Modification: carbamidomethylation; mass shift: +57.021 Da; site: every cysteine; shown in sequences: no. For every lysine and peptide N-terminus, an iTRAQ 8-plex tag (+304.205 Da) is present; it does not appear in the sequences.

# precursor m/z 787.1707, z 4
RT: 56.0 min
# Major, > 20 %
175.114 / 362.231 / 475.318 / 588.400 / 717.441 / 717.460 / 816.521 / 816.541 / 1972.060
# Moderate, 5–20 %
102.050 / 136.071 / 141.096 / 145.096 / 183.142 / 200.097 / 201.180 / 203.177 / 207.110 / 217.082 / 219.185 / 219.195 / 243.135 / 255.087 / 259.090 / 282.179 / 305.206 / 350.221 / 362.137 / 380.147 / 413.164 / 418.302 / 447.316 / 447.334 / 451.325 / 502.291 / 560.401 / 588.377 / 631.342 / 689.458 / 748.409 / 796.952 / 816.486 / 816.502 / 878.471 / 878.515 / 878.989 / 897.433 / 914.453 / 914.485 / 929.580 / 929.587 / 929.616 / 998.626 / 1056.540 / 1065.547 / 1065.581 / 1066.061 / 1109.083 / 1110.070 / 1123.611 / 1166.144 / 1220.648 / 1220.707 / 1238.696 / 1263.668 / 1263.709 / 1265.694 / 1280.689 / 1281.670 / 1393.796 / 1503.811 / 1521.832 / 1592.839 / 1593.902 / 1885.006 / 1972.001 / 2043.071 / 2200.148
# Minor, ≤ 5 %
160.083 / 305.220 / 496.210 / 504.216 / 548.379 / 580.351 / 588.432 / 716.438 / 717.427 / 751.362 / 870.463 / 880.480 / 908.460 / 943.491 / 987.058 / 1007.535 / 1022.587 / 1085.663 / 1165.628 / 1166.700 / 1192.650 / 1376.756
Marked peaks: 502.291 y4, 631.342 y5, 914.453 y8, 1280.689 y11, 1393.796 y12, 1521.832 y13, 796.952 y14²⁺, 878.471 y15²⁺, 1885.006 y16, 1972.001 y17, 2043.071 y18, 1065.547 y19²⁺, 362.231 b1, 475.318 b2, 588.400 b3, 717.441 b4, 816.521 b5, 929.587 b6, 243.135 y4-NH3²⁺, 897.433 y8-NH3, 1165.628 y10-H2O, 1263.668 y11-NH3, 1376.756 y12-NH3, 1503.811 y13-H2O, 1056.540 y19-H2O²⁺, 998.626 b7-H2O, 1085.663 b8-H2O, 447.316 a2, 560.401 a3, 217.082 int(SE), 259.090 int(EE), 362.137 int(SEY-H2O), 380.147 int(SEY), 413.164 int(PGEE)
Sequence: GLLEVLSSASEYAQLPIRPGEEEVVR, 99%
Modifications: only the fixed ones
Molecular formula: C132[13C]7H229N36[15N]O45
Bond coverage: 18 of 25

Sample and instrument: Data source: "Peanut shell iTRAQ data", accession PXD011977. Derived from Arachis hypogaea. Enzyme: trypsin. Measured on TripleTOF 5600.